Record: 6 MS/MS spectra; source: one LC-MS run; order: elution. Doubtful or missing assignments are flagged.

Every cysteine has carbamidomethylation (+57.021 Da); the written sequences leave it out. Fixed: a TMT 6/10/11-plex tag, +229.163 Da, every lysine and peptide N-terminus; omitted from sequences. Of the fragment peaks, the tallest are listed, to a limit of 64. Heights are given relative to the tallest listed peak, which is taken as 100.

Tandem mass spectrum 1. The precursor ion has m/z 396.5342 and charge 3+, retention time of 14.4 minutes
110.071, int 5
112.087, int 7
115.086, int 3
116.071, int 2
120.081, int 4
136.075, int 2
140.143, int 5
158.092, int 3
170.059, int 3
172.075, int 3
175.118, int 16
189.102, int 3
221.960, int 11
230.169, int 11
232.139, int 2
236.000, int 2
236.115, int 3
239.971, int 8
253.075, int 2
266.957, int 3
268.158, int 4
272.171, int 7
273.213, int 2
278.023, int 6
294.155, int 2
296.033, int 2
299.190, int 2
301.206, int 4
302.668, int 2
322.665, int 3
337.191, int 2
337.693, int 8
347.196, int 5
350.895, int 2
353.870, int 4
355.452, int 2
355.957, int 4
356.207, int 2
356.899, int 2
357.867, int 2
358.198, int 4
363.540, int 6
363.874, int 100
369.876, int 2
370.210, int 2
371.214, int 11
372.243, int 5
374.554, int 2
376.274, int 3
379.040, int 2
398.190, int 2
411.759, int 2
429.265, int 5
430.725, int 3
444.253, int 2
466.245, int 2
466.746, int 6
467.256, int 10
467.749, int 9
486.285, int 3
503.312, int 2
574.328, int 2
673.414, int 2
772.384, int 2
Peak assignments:
363.874: parent-H3PO4(3+)
175.118: y1
371.214: y3-NH3
230.169: tag ion
112.087: imm(R-NH3)
429.265: b3
372.243: b2
120.081: imm(F)
301.206: b1
268.158: y4(2+)
486.285: b4
158.092: y1-NH3
273.213: a1
302.668: y5-H3PO4(2+)
Leading candidate: AAGGS[Phospho]FGRR
Estimated confidence: 70%

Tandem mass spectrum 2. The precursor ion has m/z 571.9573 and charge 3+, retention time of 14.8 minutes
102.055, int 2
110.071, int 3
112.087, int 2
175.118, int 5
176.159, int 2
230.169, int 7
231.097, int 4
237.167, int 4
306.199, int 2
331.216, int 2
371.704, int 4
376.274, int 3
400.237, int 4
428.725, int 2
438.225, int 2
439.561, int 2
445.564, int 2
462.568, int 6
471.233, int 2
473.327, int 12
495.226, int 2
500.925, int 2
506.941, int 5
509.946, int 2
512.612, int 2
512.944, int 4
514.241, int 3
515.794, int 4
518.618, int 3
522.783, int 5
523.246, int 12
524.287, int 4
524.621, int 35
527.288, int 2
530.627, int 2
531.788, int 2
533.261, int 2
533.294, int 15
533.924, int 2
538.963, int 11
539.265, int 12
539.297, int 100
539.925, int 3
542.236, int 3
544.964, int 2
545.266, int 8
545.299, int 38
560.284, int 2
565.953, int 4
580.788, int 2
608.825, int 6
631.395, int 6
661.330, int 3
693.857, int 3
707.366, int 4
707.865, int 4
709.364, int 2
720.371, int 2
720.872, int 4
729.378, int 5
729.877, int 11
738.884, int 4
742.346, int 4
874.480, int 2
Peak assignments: none
Leading candidate: no peptide assigned

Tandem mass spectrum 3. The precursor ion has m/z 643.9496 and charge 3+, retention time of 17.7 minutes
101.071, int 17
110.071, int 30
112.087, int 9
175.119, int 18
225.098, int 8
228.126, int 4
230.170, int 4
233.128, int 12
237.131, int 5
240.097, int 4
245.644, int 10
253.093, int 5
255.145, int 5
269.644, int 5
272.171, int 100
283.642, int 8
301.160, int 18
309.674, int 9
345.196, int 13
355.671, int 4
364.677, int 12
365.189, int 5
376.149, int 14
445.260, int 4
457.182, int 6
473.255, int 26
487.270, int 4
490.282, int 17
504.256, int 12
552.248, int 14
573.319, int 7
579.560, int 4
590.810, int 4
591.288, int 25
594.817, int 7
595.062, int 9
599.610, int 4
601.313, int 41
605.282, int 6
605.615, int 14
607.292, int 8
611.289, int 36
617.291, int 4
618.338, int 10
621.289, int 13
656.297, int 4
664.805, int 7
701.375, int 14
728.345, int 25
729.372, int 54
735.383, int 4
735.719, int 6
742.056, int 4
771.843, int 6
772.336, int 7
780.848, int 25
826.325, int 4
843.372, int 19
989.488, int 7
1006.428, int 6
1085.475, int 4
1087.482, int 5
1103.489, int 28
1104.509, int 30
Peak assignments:
272.171: y2
729.372: b4
601.313: b3
611.289: parent-H3PO4(3+)
1104.509: b7
110.071: imm(H)
1103.489: y9-H3PO4
473.255: b2
591.288: y5-H3PO4
728.345: y6-H3PO4
780.848: b11-H3PO4(2+)
843.372: y7-H3PO4
175.119: y1
101.071: imm(Q)
701.375: a4
552.248: y9-H3PO4(2+)
376.149: internal PYD
621.289: b8(2+)
345.196: b1
504.256: y4-H3PO4
364.677: y6-H3PO4(2+)
112.087: imm(R-NH3)
225.098: internal HS
664.805: b9(2+)
573.319: a3
989.488: b6
1006.428: y8-H3PO4
255.145: y2-NH3
1087.482: b7-NH3
253.093: internal DH
656.297: b9-NH3(2+)
826.325: y6
230.170: tag ion
445.260: a2
Leading candidate: DQQQPYDHSYS[Phospho]PR
Estimated confidence: 99%
Elemental formula: C77[13C]4H118N22[15N]O30P
Mass error: +0.7 ppm
Explained intensity: 75%
Bonds covered: 10 of 12

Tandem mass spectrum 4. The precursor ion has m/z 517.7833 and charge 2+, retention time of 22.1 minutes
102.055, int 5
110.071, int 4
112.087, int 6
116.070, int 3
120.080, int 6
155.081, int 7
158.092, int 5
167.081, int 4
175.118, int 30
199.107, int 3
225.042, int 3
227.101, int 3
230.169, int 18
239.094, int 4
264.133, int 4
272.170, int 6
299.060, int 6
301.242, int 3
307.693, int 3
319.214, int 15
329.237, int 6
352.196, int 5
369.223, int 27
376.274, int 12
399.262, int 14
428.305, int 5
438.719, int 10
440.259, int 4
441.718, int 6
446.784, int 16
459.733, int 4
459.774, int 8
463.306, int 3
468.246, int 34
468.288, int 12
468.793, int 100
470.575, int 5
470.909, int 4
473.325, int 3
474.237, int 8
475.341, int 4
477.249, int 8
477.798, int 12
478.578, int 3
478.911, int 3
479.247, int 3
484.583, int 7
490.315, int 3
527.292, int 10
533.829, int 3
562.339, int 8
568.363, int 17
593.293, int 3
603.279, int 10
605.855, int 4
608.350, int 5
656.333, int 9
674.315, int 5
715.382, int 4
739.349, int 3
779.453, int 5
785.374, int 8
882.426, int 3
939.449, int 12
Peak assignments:
468.793: parent-H3PO4(2+)
175.118: y1
369.223: y3
230.169: tag ion
568.363: b4-H3PO4
112.087: imm(R-NH3)
272.170: y2
329.237: b1
428.305: b2
158.092: y1-NH3
608.350: y6-H3PO4
352.196: y3-NH3
301.242: a1
Leading candidate: VVAS[Phospho]PPR
Estimated confidence: 70%

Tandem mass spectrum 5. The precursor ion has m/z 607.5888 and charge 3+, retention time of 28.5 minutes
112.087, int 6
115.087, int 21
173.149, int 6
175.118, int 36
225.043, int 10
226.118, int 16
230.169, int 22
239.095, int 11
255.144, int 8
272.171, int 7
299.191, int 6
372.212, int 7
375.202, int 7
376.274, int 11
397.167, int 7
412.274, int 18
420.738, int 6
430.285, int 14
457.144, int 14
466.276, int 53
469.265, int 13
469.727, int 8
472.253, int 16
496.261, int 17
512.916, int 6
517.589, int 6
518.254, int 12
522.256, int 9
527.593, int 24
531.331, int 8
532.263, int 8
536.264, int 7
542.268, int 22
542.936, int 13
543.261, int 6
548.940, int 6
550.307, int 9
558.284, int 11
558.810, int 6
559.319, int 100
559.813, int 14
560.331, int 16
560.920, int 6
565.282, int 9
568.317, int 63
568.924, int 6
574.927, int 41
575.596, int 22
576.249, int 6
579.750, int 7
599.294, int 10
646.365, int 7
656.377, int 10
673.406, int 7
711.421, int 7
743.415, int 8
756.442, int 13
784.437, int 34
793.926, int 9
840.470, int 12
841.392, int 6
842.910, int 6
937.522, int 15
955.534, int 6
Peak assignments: none
Leading candidate: unassigned

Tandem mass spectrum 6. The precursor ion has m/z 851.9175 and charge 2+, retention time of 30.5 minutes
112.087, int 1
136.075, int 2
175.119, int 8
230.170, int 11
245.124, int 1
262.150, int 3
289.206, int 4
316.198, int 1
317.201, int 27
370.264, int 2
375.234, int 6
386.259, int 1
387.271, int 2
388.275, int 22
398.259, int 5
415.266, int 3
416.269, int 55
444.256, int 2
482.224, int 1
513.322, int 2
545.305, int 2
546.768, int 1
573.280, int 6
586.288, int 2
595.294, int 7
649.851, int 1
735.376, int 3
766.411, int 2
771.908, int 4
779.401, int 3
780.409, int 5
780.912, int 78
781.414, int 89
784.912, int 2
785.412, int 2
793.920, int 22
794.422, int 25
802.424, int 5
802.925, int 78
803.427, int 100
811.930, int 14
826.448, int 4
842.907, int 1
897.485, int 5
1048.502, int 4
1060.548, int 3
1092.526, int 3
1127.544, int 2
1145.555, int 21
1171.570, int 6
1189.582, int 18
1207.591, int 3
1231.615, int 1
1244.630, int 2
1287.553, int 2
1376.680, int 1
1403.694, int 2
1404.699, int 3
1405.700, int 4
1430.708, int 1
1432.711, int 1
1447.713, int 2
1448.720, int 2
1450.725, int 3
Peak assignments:
803.427: parent-H3PO4(2+)+i
802.925: parent-H3PO4(2+)
416.269: b2
317.201: b1
388.275: a2
1189.582: y11-H3PO4
230.170: tag ion
175.119: y1
595.294: y11-H3PO4(2+)
375.234: y3
398.259: b2-H2O
897.485: b7
826.448: b6
289.206: a1
1060.548: b8
262.150: y2
779.401: y7-H3PO4
1092.526: y10-H3PO4
1287.553: y11
444.256: y4-H3PO4
513.322: b3
136.075: imm(Y)
545.305: y5-H3PO4
245.124: y2-NH3
112.087: imm(R-NH3)
842.907: parent-H2O(2+)
546.768: y10-H3PO4(2+)
482.224: internal PPSEA
Leading candidate: SVPPSEAYTS[Phospho]LSR
Estimated confidence: 90%
Alternatives: SVPPSEAYT[Phospho]SLSR (10%)
Elemental formula: C68[13C]4H117N17[15N]O27P
Mass error: +1.6 ppm
Explained intensity: 53%
Bonds covered: 9 of 12

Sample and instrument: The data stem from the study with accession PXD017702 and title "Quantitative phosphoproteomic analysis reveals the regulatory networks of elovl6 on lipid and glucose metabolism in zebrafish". Material from Danio rerio was analysed. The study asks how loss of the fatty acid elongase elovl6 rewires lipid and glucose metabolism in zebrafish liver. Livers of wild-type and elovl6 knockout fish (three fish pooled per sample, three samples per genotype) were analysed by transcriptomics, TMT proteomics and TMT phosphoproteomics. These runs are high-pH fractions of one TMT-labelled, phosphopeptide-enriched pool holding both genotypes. Recorded for this sample: material: liver; extract: IMAC phosphopeptide enrichment; tmt mix: wild type and elovl6 knockout livers. For digestion, trypsin was used. For these measurements the instrument was Q Exactive Plus and fragmentation was done by HCD.